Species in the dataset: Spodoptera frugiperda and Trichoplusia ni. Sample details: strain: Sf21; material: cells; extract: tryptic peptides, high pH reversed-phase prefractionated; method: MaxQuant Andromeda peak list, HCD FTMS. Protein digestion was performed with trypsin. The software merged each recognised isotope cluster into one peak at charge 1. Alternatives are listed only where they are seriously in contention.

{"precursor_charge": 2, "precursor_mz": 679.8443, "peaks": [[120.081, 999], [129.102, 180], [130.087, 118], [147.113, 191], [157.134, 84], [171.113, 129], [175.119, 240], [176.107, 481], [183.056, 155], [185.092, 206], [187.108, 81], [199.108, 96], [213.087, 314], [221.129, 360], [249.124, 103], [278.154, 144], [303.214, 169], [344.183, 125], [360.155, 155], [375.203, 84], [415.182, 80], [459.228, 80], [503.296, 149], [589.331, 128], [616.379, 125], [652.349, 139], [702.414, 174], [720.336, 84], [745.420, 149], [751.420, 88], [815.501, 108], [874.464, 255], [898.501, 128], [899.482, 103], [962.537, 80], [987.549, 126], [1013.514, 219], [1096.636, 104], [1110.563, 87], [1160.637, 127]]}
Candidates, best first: {"FTPDFVNFLMK": "99%"}
Chemical formula: C66H95N13O16S | Calculated mass: 1357.6740 Da | Bonds covered: 6 of 10 | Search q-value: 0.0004 | Order taken from the database: F1-T2, D4-F5, N7-L9
What each peak is:
120.081	immonium F
221.129	a2
1013.514	y8
147.113	y1
129.102	y1-H2O
360.155	internal-PDF
278.154	y2
652.349	y5
130.087	y1-NH3
249.124	b2
751.420	y6
1110.563	y9
720.336	internal-PDFVNF
375.203	internal-NFL
459.228	internal-PDFV